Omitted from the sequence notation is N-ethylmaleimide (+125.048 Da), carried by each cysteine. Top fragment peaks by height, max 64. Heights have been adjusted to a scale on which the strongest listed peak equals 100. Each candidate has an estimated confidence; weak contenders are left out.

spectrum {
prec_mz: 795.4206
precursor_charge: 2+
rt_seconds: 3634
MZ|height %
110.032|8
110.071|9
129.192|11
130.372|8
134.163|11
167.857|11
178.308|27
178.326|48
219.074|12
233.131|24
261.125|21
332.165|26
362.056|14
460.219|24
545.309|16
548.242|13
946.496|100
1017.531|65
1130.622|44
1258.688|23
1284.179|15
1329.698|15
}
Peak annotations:
946.496 → y10
1017.531 → y11
1130.622 → y12
332.165 → b3
233.131 → a2
460.219 → b4
1258.688 → y13
261.125 → b2
1329.698 → y14
Best candidate: M[+15.9949]LAQIAPGGTGVSPFK [fairly confident]
Matched intensity: 63% | Neutral mass: 1588.827 Da

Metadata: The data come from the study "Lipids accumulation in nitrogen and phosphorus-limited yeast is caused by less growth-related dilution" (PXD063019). Species listed for the study: Yarrowia lipolytica and Rhodotorula toruloides. Sample conditions: strain: IFO0880; material: cells; method: label-free data-dependent acquisition, Orbitrap Fusion Lumos. The peptides come from proteins digested with trypsin. The peptide ions were fragmented by HCD.